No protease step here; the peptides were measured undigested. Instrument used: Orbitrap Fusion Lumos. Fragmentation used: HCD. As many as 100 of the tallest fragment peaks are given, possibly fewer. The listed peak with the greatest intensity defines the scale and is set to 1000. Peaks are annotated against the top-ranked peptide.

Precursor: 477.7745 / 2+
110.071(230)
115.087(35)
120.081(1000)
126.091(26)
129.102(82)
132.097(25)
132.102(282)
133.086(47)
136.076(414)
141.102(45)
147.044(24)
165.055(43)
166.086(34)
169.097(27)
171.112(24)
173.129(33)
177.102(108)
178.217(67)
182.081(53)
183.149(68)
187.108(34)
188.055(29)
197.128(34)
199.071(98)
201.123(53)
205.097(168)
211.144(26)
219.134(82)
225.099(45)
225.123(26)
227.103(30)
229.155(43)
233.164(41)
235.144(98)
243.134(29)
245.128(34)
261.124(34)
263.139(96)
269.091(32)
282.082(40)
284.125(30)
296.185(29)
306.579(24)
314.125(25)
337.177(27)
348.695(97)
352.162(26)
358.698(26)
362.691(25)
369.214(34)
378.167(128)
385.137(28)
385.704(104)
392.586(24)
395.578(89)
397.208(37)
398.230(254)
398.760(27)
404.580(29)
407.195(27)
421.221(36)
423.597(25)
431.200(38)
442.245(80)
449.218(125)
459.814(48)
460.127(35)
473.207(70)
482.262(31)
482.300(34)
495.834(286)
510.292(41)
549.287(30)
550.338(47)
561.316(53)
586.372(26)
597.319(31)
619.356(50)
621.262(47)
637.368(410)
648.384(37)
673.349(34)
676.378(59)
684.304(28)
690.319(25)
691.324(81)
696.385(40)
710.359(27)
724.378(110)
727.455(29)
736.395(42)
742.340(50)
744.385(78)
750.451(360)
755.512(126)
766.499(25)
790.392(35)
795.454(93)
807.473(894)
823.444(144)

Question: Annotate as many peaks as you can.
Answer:
132.102	y1
550.338	y4
637.368	y5
750.451	y6
807.473	y7
205.097	b2
561.316	b5
724.378	b6
362.691	b6²⁺
823.444	b7
619.356	y5-H2O
177.102	a2
696.385	a6
795.454	a7
171.112	internal-GL
173.129	internal-LS-CO
201.123	internal-LS
235.144	internal-YV-CO
263.139	internal-YV
120.081	Imm-F
136.076	Imm-Y

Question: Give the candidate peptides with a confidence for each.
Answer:
1) FGLSRYVL - very high, 99%

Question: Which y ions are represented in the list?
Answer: y1, y4, y5, y6 and y7.

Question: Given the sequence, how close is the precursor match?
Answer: Against the calculated m/z of 477.7740, the error is +1.0 ppm.

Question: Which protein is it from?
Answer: Tyrosine-protein kinase BTK (BTK, Q06187), residues 540 to 547.

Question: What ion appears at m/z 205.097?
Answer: The peak at m/z 205.097 is assigned to b2, which represents the first 2 residues (FG), charge 1+.